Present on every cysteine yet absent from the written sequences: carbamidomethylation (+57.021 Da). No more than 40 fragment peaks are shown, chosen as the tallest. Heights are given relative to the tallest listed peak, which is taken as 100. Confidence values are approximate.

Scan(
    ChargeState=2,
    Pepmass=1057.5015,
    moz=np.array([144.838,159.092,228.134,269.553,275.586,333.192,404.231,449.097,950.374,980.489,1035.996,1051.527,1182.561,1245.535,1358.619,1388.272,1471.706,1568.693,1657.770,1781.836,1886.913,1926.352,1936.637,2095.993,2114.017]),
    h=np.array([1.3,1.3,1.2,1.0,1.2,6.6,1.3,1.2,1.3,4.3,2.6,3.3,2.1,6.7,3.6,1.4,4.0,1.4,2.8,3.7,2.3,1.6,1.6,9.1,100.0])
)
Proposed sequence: INTQWLLTS[Phospho]GTTEANAWK
Match probability: 0.50
Also possible: INTQWLLTSGTT[Phospho]EANAWK (prob. 0.15); INTQWLLTSGT[Phospho]TEANAWK (prob. 0.15); INTQWLLT[Phospho]SGTTEANAWK (prob. 0.10)
Same sequence; the site is what is uncertain.
Protein's organism: Streptomyces avidinii
Fragment assignments for the leading candidate: 333.19 = y2 | 404.23 = y3 | 1245.54 = y11 | 1358.62 = y12 | 1471.71 = y13 | 1657.77 = y14 | 1886.91 = y16 | 228.13 = b2 | 1781.84 = b16 | 2114.02 = p | 159.09 = imm. W

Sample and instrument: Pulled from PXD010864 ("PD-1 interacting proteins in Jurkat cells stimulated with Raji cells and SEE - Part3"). The sample under study is from Homo sapiens. The sample: strain: Jurkat T cells with Raji B cells; material: cell lysate; extract: Strep-Tactin affinity purification of PD-1 complexes. The protein sample was treated with trypsin for digestion. Instrument: Orbitrap Fusion Lumos. Charge deconvolution was applied to those fragments whose charge was readable.